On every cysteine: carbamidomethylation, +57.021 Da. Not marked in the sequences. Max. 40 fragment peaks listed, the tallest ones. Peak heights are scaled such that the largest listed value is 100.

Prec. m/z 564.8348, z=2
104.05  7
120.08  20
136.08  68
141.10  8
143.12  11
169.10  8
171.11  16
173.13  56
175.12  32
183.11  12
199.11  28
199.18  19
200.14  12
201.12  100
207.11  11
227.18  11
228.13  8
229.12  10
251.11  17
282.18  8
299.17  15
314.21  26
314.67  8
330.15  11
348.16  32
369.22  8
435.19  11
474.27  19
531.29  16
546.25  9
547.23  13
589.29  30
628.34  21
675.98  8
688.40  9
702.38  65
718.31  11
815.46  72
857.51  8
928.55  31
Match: SLIIIDELGR
Estimated confidence: firm
Other possibilities: none in contention
Mods: none
Theoretical neutral mass: 1127.6550 Da
Precursor error: +0.0 ppm
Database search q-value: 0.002
Residues whose order the peaks leave open: S1-L2, E7-G9
Fragment matches:
104.05  7 = none
120.08  20 = none
136.08  68 = none
141.10  8 = none
143.12  11 = int. LG-CO
169.10  8 = none
171.11  16 = int. LG
173.13  56 = a2+
175.12  32 = y1+
183.11  12 = b2-H2O+
199.11  28 = none
199.18  19 = int. LI-CO
200.14  12 = none
201.12  100 = b2+
207.11  11 = none
227.18  11 = int. LI
228.13  8 = none
229.12  10 = int. ID
251.11  17 = none
282.18  8 = none
299.17  15 = none
314.21  26 = b3+
314.67  8 = none
330.15  11 = none
348.16  32 = none
369.22  8 = none
435.19  11 = none
474.27  19 = y4+
531.29  16 = none
546.25  9 = none
547.23  13 = none
589.29  30 = y5+
628.34  21 = none
675.98  8 = none
688.40  9 = none
702.38  65 = y6+
718.31  11 = none
815.46  72 = y7+
857.51  8 = none
928.55  31 = y8+

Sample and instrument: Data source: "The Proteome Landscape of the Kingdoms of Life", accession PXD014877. Proteolysis: trypsin. Which instrument and fragmentation? Q Exactive and HCD.